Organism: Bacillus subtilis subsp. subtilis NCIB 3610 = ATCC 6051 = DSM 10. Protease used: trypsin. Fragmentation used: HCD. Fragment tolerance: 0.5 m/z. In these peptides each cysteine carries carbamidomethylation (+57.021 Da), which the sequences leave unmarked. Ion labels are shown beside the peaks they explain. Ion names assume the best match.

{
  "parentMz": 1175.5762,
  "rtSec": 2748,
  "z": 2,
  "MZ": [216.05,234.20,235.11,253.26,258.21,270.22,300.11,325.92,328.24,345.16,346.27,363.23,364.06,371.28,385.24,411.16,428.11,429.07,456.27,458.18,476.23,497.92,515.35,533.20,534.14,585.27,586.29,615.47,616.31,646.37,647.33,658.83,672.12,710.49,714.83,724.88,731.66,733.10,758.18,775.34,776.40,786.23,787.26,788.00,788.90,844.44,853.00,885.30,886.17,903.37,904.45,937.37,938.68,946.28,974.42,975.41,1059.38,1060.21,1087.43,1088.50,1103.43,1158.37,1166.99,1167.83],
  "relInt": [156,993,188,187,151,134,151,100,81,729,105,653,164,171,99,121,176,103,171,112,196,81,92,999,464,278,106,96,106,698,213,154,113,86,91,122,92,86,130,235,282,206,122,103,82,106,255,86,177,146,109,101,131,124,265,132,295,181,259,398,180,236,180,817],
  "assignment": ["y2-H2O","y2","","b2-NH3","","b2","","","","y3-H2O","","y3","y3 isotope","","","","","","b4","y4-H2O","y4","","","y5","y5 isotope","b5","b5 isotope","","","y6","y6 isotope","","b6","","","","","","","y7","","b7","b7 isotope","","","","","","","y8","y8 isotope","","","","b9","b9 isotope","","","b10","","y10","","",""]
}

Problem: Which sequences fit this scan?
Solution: LRGEESNGMICSLQELGIESK [0.99]